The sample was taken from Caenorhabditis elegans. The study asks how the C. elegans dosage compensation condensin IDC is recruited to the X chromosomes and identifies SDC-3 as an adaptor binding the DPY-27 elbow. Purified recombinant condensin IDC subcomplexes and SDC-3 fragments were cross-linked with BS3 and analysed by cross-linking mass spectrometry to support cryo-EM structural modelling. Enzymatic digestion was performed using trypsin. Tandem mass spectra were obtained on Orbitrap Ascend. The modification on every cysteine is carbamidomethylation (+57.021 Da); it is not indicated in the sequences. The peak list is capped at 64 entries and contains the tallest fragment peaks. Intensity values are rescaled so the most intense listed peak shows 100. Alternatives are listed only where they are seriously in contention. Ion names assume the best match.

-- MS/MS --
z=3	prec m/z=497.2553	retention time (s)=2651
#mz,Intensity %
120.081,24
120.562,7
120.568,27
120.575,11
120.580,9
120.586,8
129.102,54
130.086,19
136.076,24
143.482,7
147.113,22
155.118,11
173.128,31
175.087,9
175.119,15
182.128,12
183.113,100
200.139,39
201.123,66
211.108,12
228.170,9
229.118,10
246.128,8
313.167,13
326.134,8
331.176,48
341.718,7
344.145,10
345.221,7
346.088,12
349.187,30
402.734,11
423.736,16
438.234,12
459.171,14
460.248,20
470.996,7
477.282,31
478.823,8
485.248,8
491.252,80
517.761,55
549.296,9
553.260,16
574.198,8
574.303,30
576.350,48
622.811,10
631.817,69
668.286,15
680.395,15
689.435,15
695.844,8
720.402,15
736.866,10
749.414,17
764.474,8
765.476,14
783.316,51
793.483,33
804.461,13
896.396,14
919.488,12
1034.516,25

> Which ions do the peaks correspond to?
y1 = 147.113; y2 = 349.187; y3 = 477.282; y4 = 576.350; y5 = 689.435; y5++ = 345.221; y6 = 804.461; y6++ = 402.734; y7 = 919.488; y7++ = 460.248; y8 = 1034.516; y8++ = 517.761; y9++ = 574.303; y10++ = 631.817; y1-H2O = 129.102; y1-NH3 = 130.086; y2-H2O = 331.176; y10-H2O++ = 622.811; b2-NH3 = 211.108; b3-NH3 = 326.134; b4-H2O = 438.234; b5-H2O = 553.260; b6-H2O = 668.286; b7-H2O = 783.316; b8-H2O = 896.396; a2 = 200.139; precursor-H2O+++ = 491.252; internal DL-CO = 201.123; internal VK = 228.170; internal DL = 229.118; internal DLD = 344.145; internal DDD = 346.088; internal DLDD = 459.171

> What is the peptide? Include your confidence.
{"QVDLDDDIVKW(ox)K": "90%"}

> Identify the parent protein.
Condensin complex subunit 1 (dpy-28, Q9U2M1), residues 190 to 201.

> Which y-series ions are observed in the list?
y1, y2, y3, y4, y5, y6, y7, y8, y9 and y10.

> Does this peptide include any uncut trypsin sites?
It contains 1, located after K10.

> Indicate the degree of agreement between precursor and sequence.
The m/z calculates to 497.2560, so the error is -1.3 ppm.